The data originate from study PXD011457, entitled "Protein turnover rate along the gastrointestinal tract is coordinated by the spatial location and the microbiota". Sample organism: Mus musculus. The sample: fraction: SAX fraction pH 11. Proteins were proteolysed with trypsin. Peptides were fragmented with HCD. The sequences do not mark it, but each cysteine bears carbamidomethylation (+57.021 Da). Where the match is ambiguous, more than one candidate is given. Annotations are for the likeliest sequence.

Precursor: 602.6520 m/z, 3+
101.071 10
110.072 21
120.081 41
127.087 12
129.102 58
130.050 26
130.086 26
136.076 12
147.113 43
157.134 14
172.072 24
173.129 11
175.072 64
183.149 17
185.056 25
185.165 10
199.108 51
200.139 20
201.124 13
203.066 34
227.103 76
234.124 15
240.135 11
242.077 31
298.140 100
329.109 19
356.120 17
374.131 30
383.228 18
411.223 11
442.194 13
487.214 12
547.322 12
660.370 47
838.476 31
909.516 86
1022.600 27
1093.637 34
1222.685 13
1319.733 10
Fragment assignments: 147.113 (y1) | 838.476 (y7) | 909.516 (y8) | 1022.600 (y9) | 1093.637 (y10) | 547.322 (y10^2) | 1222.685 (y11) | 1319.733 (y12) | 660.370 (y12^2) | 203.066 (b2) | 374.131 (b4) | 487.214 (b5) | 129.102 (y1-H2O) | 130.086 (y1-NH3) | 185.056 (b2-H2O) | 242.077 (b3-H2O) | 356.120 (b4-H2O) | 175.072 (a2) | 172.072 (GN internal) | 199.108 (PE-CO internal) | 227.103 (PE internal) | 298.140 (PEA internal) | 411.223 (IPEA internal) | 136.076 (imm Y)
Leading candidate: DSGNIPEAIASYRTALK
Probability: 99%
Chemical formula: C78H128N22O27; Calculated mass: 1804.9319 Da; Intensity explained: 76%; Bond coverage: 9 of 16; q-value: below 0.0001; Protein match: UDP-N-acetylglucosamine--peptide N-acetylglucosaminyltransferase 110 kDa subunit (Ogt, Q8CGY8); Species: Mus musculus; Measured neutral mass: 1804.934 Da; Order not fixed by the main ion series: D1-S2, G3-N4, S11-L16